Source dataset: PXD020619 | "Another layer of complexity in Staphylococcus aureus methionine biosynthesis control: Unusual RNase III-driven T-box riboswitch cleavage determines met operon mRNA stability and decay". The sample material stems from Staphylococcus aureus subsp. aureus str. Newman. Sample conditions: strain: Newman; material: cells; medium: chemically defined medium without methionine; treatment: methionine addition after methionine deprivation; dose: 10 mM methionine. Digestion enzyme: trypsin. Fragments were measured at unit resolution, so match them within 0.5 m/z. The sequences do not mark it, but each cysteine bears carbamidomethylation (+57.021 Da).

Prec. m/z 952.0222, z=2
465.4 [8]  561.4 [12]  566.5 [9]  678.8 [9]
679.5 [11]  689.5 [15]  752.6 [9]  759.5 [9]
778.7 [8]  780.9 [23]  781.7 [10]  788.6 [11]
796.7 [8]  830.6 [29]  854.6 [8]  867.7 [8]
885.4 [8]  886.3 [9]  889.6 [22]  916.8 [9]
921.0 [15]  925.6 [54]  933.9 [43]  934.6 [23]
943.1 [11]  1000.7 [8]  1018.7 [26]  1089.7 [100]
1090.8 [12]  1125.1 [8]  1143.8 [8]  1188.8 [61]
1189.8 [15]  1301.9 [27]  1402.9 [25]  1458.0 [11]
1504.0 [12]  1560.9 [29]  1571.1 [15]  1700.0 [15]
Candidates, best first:
1) GSVVGTTLVAETVKDLEGK	99%
Modifications: none
Molecular formula: C82H143N21O30
Theoretical neutral mass: 1902.0310 Da
Precursor error: -0.6 ppm
Matched intensity: 67%
Bonds covered: 15 of 18
Organism: Staphylococcus aureus
Neutral mass: 1902.030 Da
Order taken from the database: G1-V3, G18-K19
Fragment annotation: y5 (561.4), y6 (689.5), y14++ (752.6), y15++ (780.9), y7 (788.6), b9-H2O (796.7), y16++ (830.6), b10-H2O (867.7), y8 (889.6), precursor-H2O++ (943.1), y9-H2O (1000.7), y9 (1018.7), y10 (1089.7), y10 M+1 (1090.8), y11 (1188.8), y11 M+1 (1189.8), y12 (1301.9), y13 (1402.9), b15 (1458.0), y14 (1504.0), y15 (1560.9), b16 (1571.1), b17 (1700.0)